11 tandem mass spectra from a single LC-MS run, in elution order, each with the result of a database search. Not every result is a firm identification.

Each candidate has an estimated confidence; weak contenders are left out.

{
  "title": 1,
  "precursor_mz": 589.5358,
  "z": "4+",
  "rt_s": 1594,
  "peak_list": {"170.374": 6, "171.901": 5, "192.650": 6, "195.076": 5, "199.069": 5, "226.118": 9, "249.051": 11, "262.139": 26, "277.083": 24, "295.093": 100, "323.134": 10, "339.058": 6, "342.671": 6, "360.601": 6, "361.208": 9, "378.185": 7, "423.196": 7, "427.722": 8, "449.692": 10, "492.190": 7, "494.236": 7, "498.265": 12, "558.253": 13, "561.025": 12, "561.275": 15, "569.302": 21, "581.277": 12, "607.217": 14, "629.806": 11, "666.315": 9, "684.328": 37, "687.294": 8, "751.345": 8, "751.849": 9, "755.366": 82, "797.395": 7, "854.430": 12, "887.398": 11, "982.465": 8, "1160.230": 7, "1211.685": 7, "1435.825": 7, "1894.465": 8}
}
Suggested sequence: NPQFQTVKDAGADEVADAHVDK
Estimated confidence: very likely, 90%
Annotation: y2 (262.139); y3 (361.208); y4 (498.265); y5 (569.302); y6 (684.328); y6^2 (342.671); y7 (755.366); y7^2 (378.185); y8 (854.430); y8^2 (427.722); y21^4 (561.025); b14^2 (751.345); y6-18 (666.315); b2-17 (195.076); b3-17 (323.134); b7-18 (797.395); internal-PQ (226.118); internal-DAHV (423.196); y21^4 iso1 (561.275); b14^2 iso1 (751.849)

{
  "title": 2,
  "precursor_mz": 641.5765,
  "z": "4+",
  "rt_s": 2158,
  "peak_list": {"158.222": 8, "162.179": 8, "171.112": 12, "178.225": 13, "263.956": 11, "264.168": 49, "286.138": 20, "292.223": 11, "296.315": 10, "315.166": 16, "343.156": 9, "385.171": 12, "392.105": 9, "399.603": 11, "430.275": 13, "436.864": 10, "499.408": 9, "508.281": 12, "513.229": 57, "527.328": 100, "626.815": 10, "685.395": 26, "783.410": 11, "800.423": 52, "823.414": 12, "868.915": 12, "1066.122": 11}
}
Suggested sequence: AVDAGVSAISVSNHGGNNLDGTPAAIR
Estimated confidence: toss-up, 60%
Annotation: y4 (430.275); y5 (527.328); y5^2 (264.168); y7 (685.395); y8 (800.423); b2 (171.112); b3 (286.138); internal-AGVS (315.166)

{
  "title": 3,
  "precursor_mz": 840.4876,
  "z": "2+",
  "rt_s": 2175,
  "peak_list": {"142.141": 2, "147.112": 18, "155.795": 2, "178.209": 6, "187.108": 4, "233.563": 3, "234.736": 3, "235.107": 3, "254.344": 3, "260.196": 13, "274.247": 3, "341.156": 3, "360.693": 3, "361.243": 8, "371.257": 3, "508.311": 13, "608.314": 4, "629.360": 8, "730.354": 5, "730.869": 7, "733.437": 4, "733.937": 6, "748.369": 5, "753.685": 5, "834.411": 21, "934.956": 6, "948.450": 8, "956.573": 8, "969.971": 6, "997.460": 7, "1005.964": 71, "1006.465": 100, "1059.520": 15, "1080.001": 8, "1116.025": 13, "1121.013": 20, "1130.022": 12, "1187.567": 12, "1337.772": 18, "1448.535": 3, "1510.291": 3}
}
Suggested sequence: DVKPGNILITPTGQVK
Estimated confidence: very likely, 90%
Annotation: y1 (147.112); y6 (629.360); y9 (956.573); y13 (1337.772); y14^2 (733.437); a2 (187.108); y14^2 iso1 (733.937)

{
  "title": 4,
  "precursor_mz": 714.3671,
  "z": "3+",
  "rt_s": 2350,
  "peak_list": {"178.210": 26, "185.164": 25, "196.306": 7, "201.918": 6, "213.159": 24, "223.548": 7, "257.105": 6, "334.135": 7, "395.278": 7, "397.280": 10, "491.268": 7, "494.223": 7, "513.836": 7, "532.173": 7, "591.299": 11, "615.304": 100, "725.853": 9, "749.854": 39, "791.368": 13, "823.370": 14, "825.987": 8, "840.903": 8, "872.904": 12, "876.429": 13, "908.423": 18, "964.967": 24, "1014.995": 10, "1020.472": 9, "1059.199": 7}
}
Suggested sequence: IVLAVM[Oxidation]PGDPGRDAAVEQMR
Estimated confidence: very likely, 90%
Annotation: y11^2 (615.304); y14^2 (749.854); y15^2 (823.370); y16^2 (872.904); y17^2 (908.423); y18^2 (964.967); b2 (213.159); b4 (397.280); y15-64^2 (791.368); y16-64^2 (840.903); y17-64^2 (876.429); a2 (185.164)

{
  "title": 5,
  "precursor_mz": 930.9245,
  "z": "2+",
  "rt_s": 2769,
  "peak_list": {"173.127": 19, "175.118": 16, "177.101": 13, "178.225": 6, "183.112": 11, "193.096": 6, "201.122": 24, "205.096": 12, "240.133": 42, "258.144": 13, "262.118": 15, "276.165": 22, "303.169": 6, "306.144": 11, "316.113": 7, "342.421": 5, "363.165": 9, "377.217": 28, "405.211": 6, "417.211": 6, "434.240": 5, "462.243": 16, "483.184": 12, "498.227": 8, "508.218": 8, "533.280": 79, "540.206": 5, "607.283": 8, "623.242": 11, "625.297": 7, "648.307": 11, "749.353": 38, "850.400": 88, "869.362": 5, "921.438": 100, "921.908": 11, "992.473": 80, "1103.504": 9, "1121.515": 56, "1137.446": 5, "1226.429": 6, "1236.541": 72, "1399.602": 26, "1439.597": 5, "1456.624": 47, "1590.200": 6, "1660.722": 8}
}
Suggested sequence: VTGFGYDEAATTDAWTR
Estimated confidence: near certain, 99%
Annotation: y1 (175.118); y2 (276.165); y3 (462.243); y4 (533.280); y5 (648.307); y6 (749.353); y7 (850.400); y8 (921.438); y9 (992.473); y10 (1121.515); y11 (1236.541); y13 (1456.624); y15 (1660.722); b2 (201.122); b3 (258.144); b4 (405.211); b6 (625.297); b8 (869.362); b14 (1399.602); y10-18 (1103.504); y13-17 (1439.597); b2-18 (183.112); b3-18 (240.133); b6-18 (607.283); a2 (173.127); a4 (377.217); precursor-18^2 (921.908); internal-GF-28 (177.101); internal-GF (205.096); internal-GFG (262.118); internal-TGF (306.144); internal-DEA (316.113); internal-TGFG (363.165); internal-FGYD (483.184)

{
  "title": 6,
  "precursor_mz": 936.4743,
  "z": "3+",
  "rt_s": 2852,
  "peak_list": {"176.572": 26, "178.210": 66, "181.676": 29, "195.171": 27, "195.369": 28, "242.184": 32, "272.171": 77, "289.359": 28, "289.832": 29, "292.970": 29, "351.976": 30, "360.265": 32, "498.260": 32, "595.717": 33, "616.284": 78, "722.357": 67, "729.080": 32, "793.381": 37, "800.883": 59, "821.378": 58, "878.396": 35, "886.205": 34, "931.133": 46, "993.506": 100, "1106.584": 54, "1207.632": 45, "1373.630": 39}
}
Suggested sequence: DRYDTVAGPANAAANLTLGLTHSPEPR
Estimated confidence: very likely, 90%
Annotation: y2 (272.171); y4 (498.260); y6 (722.357); y9 (993.506); y10 (1106.584); y11 (1207.632); b7 (821.378); b8 (878.396); b12^2 (616.284); b14 (1373.630); b16^2 (800.883); a7 (793.381)

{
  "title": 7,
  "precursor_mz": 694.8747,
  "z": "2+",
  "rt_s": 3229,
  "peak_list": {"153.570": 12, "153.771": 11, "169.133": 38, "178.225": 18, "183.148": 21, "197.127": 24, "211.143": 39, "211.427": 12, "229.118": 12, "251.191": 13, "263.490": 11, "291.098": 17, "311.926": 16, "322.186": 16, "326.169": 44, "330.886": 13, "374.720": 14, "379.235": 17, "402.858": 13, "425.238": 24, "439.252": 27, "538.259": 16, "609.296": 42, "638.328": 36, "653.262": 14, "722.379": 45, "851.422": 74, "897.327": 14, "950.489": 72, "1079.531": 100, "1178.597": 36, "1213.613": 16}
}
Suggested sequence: LPVEVELASEFR
Estimated confidence: near certain, 99%
Annotation: y2 (322.186); y4 (538.259); y5 (609.296); y6 (722.379); y7 (851.422); y8 (950.489); y9 (1079.531); y10 (1178.597); y11^2 (638.328); b2 (211.143); b4 (439.252); a2 (183.148); internal-PV-28 (169.133); internal-PV (197.127); internal-VE (229.118); internal-PVE (326.169); internal-PVEV (425.238)

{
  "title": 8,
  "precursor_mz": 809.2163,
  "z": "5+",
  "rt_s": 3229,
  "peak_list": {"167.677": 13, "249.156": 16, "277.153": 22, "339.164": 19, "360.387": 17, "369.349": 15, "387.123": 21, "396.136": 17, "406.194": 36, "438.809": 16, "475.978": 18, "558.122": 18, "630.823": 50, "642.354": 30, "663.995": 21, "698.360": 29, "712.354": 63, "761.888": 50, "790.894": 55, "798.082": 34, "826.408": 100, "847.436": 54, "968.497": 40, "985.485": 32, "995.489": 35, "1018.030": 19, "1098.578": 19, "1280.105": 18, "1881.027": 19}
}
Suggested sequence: NVHLRAPQQTDYVEPGTTVELLFVAANDSTEGSNKLK
Estimated confidence: toss-up, 60%
Annotation: y15^2 (790.894); y16^2 (847.436); y18^2 (968.497); y19^2 (1018.030); b11^2 (630.823); b12^2 (712.354); b13^2 (761.888); b14^2 (826.408); b18-18^2 (995.489)

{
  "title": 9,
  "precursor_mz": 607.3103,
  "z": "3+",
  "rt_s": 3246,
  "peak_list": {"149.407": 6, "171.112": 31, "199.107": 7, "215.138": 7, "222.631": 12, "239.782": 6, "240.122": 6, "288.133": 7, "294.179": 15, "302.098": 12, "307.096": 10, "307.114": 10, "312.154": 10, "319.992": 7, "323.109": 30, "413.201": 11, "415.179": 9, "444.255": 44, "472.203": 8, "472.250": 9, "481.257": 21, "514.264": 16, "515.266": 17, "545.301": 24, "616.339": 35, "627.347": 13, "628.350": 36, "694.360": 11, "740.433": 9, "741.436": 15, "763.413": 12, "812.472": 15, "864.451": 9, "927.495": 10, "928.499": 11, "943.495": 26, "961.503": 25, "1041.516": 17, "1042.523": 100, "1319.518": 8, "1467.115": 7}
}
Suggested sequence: ISELTWEPTFATPATR
Estimated confidence: very likely, 90%
Annotation: y4 (444.255); y4^2 (222.631); y5 (545.301); y6 (616.339); y7 (763.413); y8 (864.451); y9 (961.503); y9^2 (481.257); y9-18 (943.495); y9-18^2 (472.250); b3-18 (312.154)
Likely co-fragmented peptide: AVDDAIVAYFK [z=2] - b2 (171.112); y2 (294.179); b5 (472.203); y5 (627.347); y6 (740.433); y9 (1041.516)

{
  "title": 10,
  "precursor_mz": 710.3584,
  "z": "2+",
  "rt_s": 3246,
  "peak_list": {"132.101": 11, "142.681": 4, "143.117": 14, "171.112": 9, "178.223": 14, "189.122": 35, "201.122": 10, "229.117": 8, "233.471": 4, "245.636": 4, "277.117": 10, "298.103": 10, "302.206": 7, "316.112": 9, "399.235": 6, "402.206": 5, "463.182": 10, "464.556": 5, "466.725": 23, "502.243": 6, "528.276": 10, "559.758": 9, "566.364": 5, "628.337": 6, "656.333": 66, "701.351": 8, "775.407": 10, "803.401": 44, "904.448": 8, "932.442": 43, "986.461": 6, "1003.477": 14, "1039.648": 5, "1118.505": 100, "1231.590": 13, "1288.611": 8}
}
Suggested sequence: RLEEGAFEADLGL
Estimated confidence: near certain, 99%
Annotation: y1 (132.101); y2 (189.122); y3 (302.206); b3 (399.235); b4 (528.276); b6 (656.333); b7 (803.401); b7^2 (402.206); b8 (932.442); b8^2 (466.725); b9 (1003.477); b9^2 (502.243); b10 (1118.505); b10^2 (559.758); b11 (1231.590); b12 (1288.611); y2-18 (171.112); b9-17 (986.461); a6 (628.337); a7 (775.407); a8 (904.448); precursor-18^2 (701.351); internal-DL-28 (201.122); internal-DL (229.117); internal-FE (277.117); internal-EEG-18 (298.103); internal-EEG (316.112); internal-FEAD (463.182)

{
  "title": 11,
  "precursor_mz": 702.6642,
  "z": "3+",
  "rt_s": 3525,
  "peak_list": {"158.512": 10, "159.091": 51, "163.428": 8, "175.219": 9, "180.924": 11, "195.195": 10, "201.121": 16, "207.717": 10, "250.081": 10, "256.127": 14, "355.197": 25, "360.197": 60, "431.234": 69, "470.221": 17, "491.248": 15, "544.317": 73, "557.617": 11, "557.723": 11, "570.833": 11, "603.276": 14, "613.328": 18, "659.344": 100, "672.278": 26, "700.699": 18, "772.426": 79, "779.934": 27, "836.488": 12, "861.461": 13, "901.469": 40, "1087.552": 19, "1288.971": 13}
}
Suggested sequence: EFAPSAVDSDWELDIAGQR
Estimated confidence: very likely, 90%
Annotation: y3 (360.197); y4 (431.234); y5 (544.317); y6 (659.344); y7 (772.426); y8 (901.469); y9 (1087.552); b6 (603.276); internal-APS (256.127); internal-PSAV (355.197); internal-PSAVD (470.221); Imm-W (159.091)

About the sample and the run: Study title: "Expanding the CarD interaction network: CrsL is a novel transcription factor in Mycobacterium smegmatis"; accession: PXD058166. The sample is from Mycolicibacterium smegmatis. Anti-FLAG M2 resin immunoprecipitation from lysates, elution with 3x FLAG peptide, tryptic digestion; nanoLC on Acclaim PepMap100 50 cm column coupled to Orbitrap Fusion Lumos, label-free. The digesting enzyme was trypsin. Spectra from Orbitrap Fusion Lumos, fragmentation method HCD.